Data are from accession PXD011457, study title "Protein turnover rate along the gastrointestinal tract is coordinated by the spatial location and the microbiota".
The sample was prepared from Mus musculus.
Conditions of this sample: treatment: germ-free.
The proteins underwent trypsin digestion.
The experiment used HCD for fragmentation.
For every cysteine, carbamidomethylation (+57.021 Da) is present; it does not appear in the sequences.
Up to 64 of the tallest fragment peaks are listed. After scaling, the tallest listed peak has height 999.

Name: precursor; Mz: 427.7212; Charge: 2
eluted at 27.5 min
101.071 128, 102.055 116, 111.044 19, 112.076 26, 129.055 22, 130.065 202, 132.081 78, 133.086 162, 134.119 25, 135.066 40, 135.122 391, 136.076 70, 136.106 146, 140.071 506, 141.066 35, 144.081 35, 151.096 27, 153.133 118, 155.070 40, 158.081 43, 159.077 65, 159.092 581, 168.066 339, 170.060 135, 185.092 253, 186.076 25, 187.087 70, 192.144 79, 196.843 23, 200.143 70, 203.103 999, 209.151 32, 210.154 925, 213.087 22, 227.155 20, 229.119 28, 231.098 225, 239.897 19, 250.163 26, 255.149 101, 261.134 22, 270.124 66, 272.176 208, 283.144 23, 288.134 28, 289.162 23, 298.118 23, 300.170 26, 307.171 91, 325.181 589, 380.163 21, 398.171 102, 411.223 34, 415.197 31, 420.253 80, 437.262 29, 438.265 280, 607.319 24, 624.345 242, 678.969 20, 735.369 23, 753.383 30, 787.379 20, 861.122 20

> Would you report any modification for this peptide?
Yes, record a heavy SILAC label on K7.

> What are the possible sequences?
#1 TEWLDGK[+6.0201] 0.99

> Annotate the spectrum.
203.103 is a2, 210.154 is y2, 325.181 is y3, 159.092 is imm W, 135.122 is y1-H2O, 438.265 is y4, 624.345 is y5, 231.098 is b2, 272.176 is WL-CO internal, 136.106 is y1-NH3, 153.133 is y1, 102.055 is imm E, 307.171 is y3-H2O, 420.253 is y4-H2O, 192.144 is y2-H2O, 415.197 is WLD internal, 753.383 is y6, 229.119 is LD internal, 300.170 is WL internal, 607.319 is y5-NH3, 213.087 is b2-H2O

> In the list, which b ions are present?
b2.

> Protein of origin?
Peptidyl-prolyl cis-trans isomerase A (Ppia, P17742), residues 119 to 125.